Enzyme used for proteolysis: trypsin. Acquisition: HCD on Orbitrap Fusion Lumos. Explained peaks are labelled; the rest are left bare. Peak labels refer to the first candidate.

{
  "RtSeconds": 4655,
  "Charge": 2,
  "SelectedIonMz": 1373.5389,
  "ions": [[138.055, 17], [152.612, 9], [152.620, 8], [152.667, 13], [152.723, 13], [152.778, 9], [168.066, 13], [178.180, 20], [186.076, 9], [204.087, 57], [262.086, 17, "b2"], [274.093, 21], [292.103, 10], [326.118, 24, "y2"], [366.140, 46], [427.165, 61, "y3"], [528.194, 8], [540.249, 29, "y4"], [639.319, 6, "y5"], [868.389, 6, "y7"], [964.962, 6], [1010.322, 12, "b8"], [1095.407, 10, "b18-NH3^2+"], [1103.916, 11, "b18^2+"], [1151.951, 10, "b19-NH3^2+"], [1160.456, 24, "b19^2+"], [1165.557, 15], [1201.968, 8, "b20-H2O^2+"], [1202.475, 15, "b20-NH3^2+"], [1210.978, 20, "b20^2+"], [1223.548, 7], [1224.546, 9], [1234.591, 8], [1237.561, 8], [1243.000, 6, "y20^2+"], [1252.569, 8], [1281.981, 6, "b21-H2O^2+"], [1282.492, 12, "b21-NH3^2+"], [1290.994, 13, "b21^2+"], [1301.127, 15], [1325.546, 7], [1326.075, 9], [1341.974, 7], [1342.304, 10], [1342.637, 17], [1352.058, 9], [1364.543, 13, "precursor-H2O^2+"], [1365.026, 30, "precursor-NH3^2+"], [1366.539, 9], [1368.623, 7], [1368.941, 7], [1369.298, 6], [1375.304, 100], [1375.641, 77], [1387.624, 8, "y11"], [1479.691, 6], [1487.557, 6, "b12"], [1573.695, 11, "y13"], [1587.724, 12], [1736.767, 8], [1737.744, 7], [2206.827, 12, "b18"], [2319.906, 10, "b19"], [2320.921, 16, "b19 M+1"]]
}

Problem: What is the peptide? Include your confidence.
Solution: TC(cam)NC(cam)ETEDYGEKFDENDVITC(cam)F
Chance of being right: 0.99
Competing matches: -

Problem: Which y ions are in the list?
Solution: y2, y3, y4, y5, y7, y11, y13 and y20.